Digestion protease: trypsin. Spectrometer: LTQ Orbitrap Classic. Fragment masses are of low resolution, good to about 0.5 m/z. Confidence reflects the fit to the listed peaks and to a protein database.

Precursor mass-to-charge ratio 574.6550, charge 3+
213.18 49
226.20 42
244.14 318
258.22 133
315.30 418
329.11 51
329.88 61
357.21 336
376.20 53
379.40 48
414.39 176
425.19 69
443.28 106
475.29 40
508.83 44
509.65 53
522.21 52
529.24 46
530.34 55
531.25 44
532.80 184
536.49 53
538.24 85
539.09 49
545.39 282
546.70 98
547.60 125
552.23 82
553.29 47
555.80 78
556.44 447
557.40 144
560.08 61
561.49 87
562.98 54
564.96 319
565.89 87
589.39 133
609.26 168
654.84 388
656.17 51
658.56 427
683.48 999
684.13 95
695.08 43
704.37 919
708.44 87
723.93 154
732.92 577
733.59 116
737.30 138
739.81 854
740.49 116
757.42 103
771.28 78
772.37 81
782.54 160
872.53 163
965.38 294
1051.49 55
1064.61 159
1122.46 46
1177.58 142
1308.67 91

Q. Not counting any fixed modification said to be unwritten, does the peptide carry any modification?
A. Negative.

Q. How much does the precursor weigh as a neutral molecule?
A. In daltons, 1720.943, from (m/z − 1.00728) × 3.

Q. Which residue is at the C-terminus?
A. Lysine, written K.

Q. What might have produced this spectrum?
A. {"TGVVPPADIDVIMVAPK": "99%"}

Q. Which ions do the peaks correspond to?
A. y2-H2O at 226.20; y2 at 244.14; b3 at 258.22; y3 at 315.30; y6²⁺ at 329.88; b4 at 357.21; y7²⁺ at 379.40; y4 at 414.39; b11²⁺ at 532.80; y5 at 545.39; b12²⁺ at 589.39; b13²⁺ at 654.84; y6 at 658.56; y13²⁺ at 683.48; b14²⁺ at 704.37; y14-H2O²⁺ at 723.93; y14²⁺ at 732.92; b8 at 737.30; b15²⁺ at 739.81; y7 at 757.42; y15²⁺ at 782.54; y8 at 872.53; b10 at 965.38; b11 at 1064.61; b12 at 1177.58; b13 at 1308.67